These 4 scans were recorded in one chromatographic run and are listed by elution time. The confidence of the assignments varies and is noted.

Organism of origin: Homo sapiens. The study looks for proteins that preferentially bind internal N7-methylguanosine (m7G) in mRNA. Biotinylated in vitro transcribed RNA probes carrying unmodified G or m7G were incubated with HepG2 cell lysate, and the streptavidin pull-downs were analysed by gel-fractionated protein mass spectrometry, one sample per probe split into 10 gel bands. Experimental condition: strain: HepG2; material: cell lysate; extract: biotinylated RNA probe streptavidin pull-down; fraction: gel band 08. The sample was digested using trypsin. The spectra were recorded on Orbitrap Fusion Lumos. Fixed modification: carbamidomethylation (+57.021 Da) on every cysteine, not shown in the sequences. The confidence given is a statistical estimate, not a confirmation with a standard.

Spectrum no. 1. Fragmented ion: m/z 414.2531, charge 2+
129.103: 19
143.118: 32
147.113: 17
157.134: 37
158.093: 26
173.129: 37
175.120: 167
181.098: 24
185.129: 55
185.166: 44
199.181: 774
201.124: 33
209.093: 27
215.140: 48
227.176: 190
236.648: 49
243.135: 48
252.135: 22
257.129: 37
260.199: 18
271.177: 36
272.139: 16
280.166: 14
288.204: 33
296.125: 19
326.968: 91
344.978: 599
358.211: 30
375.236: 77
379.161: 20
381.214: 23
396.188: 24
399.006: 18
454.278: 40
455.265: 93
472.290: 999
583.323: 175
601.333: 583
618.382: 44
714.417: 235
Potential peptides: no confident match

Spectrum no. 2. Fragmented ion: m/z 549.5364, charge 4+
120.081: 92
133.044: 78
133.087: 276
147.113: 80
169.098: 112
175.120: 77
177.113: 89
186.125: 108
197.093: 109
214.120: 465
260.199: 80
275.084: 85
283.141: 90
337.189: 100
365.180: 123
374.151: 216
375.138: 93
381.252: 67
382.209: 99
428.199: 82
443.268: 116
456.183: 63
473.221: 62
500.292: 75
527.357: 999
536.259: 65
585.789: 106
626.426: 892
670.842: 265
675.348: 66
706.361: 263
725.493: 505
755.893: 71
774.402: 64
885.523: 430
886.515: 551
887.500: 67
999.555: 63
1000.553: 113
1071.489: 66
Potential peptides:
1) LQGEGLSVAGIVCHVGKAEDR: fairly high, 90%
Modified residues: only the fixed ones
Monoisotopic mass: 2194.1165 Da
Explained intensity: 15%
Backbone bonds with an ion: 8 of 20
Protein: Dehydrogenase/reductase SDR family member 2, mitochondrial (DHRS2, Q13268)
Residues the ladder does not order: L1-S7, G10-I11, C13-H14, G16-D20
Fragment assignments: 175.120 = y1; 675.348 = y6; 774.402 = y7; 1071.489 = y9; 536.259 = y9++; 585.789 = y10++; 670.842 = y12++; 706.361 = y13++; 755.893 = y14++; 133.044 = immonium C(cam)
Likely co-fragmented peptide: VNCVVPGIIK, charge 2, m/z 549.82; its peaks: 147.113 = y1; 214.120 = b2; 260.199 = y2; 374.151 = b3; 473.221 = b4; 527.357 = y5; 626.426 = y6; 725.493 = y7; 885.523 = y8

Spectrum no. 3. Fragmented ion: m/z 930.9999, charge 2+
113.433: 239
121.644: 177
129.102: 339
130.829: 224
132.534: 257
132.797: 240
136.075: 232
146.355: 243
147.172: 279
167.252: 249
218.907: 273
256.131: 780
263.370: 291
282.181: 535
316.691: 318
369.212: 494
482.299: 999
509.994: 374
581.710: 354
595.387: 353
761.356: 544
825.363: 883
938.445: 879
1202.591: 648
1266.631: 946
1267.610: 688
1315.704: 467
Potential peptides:
1) SPALLLSQLLPYM(ox)ENR: fairly high, 90%
Modified residues: oxidation on M13
Monoisotopic mass: 1859.9815 Da
Explained intensity: 53%
Backbone bonds with an ion: 6 of 15
Protein: Dehydrogenase/reductase SDR family member 2, mitochondrial (DHRS2, Q13268)
Residues the ladder does not order: S1-A3, S7-L9, P11-R16
Fragment assignments: 825.363 = y6; 938.445 = y7; 1266.631 = y10; 256.131 = b3; 369.212 = b4; 482.299 = b5; 595.387 = b6; 1315.704 = y11-CH4SO; 282.181 = int PAL; 136.075 = immonium Y

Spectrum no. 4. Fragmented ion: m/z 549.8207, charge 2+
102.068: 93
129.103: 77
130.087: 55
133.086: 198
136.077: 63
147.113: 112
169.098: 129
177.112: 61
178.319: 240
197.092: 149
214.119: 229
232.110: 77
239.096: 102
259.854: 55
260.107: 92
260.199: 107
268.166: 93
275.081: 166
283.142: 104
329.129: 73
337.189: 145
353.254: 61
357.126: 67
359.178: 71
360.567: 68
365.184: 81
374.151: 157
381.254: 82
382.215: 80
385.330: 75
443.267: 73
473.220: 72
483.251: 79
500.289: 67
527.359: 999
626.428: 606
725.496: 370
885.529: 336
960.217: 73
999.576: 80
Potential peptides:
1) VNCVVPGIIK: high, 99%
Modified residues: only the fixed ones
Monoisotopic mass: 1097.6267 Da
Explained intensity: 69%
Backbone bonds with an ion: 7 of 9
Protein: Dehydrogenase/reductase SDR family member 2, mitochondrial (DHRS2, Q13268)
Residues the ladder does not order: P6-I8
Fragment assignments: 147.113 = y1; 260.199 = y2; 527.359 = y5; 626.428 = y6; 725.496 = y7; 885.529 = y8; 443.267 = y8++; 999.576 = y9; 500.289 = y9++; 214.119 = b2; 374.151 = b3; 473.220 = b4; 129.103 = y1-H2O; 130.087 = y1-NH3; 197.092 = b2-NH3; 357.126 = b3-NH3; 260.107 = int CV; 268.166 = int PGI; 275.081 = int NC; 359.178 = int CVV; 381.254 = int PGII